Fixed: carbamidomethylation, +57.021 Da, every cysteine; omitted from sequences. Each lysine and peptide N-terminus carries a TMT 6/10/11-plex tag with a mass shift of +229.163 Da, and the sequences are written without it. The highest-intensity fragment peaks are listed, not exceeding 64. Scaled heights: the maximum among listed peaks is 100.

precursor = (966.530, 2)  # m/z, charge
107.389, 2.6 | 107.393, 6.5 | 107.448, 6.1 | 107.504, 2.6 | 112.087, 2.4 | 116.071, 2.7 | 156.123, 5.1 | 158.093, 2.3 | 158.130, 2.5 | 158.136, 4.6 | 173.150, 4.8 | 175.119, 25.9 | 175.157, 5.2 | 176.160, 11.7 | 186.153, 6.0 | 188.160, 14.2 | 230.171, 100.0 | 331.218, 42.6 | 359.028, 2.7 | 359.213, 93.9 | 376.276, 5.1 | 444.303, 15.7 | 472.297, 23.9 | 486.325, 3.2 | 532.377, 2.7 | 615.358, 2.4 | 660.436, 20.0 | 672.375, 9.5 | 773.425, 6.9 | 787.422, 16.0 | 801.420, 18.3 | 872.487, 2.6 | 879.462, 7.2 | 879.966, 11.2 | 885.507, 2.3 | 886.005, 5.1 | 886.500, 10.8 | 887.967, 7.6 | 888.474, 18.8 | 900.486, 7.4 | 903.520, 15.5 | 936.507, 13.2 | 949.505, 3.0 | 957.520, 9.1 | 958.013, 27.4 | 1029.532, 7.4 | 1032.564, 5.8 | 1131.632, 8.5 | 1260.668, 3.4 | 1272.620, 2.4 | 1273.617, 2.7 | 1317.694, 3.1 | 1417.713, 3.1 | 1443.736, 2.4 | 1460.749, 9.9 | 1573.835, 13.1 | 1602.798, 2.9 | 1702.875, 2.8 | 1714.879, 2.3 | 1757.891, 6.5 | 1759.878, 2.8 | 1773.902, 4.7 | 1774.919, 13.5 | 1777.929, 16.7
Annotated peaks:
112.087 Imm-R-NH3
158.093 y(1)-NH3
175.119 y(1)
230.171 tag ion
331.218 a(1)
359.213 b(1)
444.303 a(2)
472.297 b(2)
486.325 int QK
532.377 y(2)
615.358 b(3)
660.436 y(3)
672.375 b(4)
773.425 a(5)
787.422 y(11)²⁺
801.420 b(5)
872.487 a(6)
879.462 b(11)²⁺
879.966 b(11)²⁺ M+1
885.507 y(5)-H2O
886.500 y(5)-NH3
900.486 b(6)
903.520 y(5)
957.520 precursor-H2O²⁺
958.013 precursor-NH3²⁺
1029.532 b(7)
1032.564 y(6)
1131.632 y(7)
1260.668 y(8)
1272.620 b(9)
1273.617 b(9) M+1
1317.694 y(9)
1443.736 y(10)-NH3
1460.749 y(10)
1573.835 y(11)
Candidate: ELE(me)GEVENEQKR [highly likely]
Bond coverage: 10 of 11
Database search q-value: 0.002

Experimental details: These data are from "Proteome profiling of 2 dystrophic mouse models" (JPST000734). The sample was prepared from Mus musculus. Conditions of this sample: strain: C57BL/6 background; material: tibialis anterior muscle; health: mixed: healthy and Duchenne muscular dystrophy models; time: 16 weeks of age; multiplexed genotypes: wild type, mdx, mdx52 (3 mice each); fraction: IEF fraction 48. The digestion used trypsin. The peptide ions were fragmented by HCD; the mass spectrometer was Q Exactive.